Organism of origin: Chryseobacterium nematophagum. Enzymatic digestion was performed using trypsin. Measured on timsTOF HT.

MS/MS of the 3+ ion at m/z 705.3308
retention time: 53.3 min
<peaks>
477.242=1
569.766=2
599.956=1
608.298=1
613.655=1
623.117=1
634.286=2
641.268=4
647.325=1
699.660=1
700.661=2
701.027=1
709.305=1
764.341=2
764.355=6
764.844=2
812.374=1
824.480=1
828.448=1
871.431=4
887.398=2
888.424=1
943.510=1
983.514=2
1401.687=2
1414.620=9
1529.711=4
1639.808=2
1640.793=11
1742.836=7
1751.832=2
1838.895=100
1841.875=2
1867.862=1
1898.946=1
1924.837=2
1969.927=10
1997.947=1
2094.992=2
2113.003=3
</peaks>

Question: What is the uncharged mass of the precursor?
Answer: That works out to 2112.971 Da: (m/z − 1.00728) × 3.

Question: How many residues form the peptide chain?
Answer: Peptide length = 19 residues.

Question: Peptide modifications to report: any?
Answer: Modifications to report: none.

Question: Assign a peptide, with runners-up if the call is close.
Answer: {"SGMPTILFEGGHFVGDYMR": "99%"}

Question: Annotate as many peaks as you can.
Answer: 641.268 -> y5; 887.398 -> y7; 569.766 -> y10²⁺; 634.286 -> y11²⁺; 1414.620 -> y12; 764.355 -> y13²⁺; 1640.793 -> y14; 871.431 -> y15²⁺; 1838.895 -> y16; 1969.927 -> y17; 812.374 -> y14-NH3²⁺; 699.660 -> p-NH3³⁺

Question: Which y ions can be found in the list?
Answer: y5, y7, y10, y11, y12, y13, y14, y15, y16 and y17.